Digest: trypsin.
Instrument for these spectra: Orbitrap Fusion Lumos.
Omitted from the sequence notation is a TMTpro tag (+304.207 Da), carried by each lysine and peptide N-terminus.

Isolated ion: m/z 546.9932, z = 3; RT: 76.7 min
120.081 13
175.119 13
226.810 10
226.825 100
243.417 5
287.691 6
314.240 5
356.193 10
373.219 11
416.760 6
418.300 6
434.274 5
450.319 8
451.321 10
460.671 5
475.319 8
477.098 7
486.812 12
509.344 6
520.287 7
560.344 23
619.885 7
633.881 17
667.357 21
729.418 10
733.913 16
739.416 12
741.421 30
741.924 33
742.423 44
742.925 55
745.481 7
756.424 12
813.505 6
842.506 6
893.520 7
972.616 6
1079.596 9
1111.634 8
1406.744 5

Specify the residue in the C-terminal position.
R (arginine).

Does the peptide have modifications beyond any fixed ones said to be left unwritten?
None.

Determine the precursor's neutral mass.
Subtract 1.00728 from the m/z and multiply the result by 3: 1637.958 Da.

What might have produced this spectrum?
VRGELLFFPTR - 99%

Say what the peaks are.
Imm-F (120.08), y1 (175.12), y3-NH3 (356.19), y3 (373.22), b6 2+ (486.81), y4 (520.29), b7 2+ (560.34), b8 2+ (633.88), y5 (667.36), b4-NH3 (729.42), b5-NH3 (842.51), y7 (893.52), b6 (972.62), y9 (1079.60)

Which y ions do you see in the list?
y1, y3, y4, y5, y7 and y9.

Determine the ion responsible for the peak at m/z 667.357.
m/z 667.357 corresponds to y5, i.e. the last 5 residues (FFPTR), charge 1+.